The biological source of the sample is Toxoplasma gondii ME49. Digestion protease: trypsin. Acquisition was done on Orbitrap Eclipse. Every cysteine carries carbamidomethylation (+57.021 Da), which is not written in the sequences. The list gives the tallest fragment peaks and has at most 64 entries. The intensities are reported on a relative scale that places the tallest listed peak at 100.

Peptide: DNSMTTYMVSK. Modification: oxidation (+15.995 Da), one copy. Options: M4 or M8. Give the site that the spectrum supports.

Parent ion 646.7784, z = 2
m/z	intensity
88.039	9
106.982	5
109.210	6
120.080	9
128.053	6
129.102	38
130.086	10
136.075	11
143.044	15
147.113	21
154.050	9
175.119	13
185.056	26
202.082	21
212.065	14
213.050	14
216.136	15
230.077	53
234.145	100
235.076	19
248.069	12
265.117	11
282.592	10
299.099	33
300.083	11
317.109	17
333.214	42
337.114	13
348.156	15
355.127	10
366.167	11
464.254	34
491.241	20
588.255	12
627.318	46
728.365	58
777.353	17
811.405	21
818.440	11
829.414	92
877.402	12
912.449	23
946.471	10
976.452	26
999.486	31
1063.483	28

DNSM[Oxidation]TTYMVSK, modified at M4. Fits M4, not M8: y5 at 627.318, y6 at 728.365 and y7 at 829.414.

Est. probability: 0.99
What each peak is: 147.11 is y1, 234.15 is y2, 333.21 is y3, 464.25 is y4, 627.32 is y5, 728.37 is y6, 829.41 is y7, 976.45 is y8, 1063.48 is y9, 230.08 is b2, 317.11 is b3, 129.10 is y1-H2O, 130.09 is y1-NH3, 216.14 is y2-H2O, 811.41 is y7-H2O, 912.45 is y8-CH4SO, 999.49 is y9-CH4SO, 212.07 is b2-H2O, 213.05 is b2-NH3, 299.10 is b3-H2O, 300.08 is b3-NH3, 88.04 is a1, 202.08 is a2, 235.08 is internal-SM[Oxidation], 265.12 is internal-TY, 348.16 is internal-TTY-H2O, 366.17 is internal-TTY, 136.08 is Y immonium